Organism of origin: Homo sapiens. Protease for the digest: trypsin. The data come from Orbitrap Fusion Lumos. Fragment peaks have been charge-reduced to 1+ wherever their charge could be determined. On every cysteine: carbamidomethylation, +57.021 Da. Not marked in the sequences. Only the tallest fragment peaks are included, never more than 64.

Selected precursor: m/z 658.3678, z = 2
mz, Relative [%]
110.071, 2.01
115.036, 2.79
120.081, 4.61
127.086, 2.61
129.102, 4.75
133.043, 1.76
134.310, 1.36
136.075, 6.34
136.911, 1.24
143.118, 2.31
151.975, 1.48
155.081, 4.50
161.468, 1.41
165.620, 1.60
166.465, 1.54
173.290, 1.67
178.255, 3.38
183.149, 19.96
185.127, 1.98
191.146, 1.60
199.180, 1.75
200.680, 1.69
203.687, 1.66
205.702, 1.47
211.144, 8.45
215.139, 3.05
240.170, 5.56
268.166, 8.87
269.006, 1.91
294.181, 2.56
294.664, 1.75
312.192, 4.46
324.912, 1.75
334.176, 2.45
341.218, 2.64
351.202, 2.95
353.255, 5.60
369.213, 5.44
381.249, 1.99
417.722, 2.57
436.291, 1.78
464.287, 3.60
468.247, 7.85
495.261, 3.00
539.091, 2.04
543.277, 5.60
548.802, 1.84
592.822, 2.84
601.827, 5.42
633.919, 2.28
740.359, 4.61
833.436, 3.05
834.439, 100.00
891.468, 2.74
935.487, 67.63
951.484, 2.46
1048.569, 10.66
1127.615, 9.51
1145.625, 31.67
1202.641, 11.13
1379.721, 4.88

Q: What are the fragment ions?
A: 185.127 is y1 +R[+10.0083], 495.261 is y3 +FY, 834.439 is y6 +PLE, 417.722 is y6 2+, 935.487 is y7 +T, 468.247 is y7 2+, 1048.569 is y8 +I, 1145.625 is y9 +P, 1202.641 is y10 +G, 601.827 is y10 2+, 268.166 is b3 +IGP, 381.249 is b4 +I, 1127.615 is y9-H2O, 592.822 is y10-H2O 2+, 464.287 is b5-H2O, 143.118 is a2, 240.170 is a3, 353.255 is a4, 127.086 is internal-GP-CO, 155.081 is internal-GP, 183.149 is internal-PI-CO, 211.144 is internal-PI, 215.139 is internal-IT, 294.181 is internal-PIT-H2O, 312.192 is internal-PIT, 369.213 is internal-GPIT, 120.081 is imm. F, 136.075 is imm. Y

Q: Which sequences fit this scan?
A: IGPITPLEFYR[+10.0083] (99%)

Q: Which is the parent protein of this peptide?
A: Bleomycin hydrolase (BLMH, Q13867), residues 245 to 255.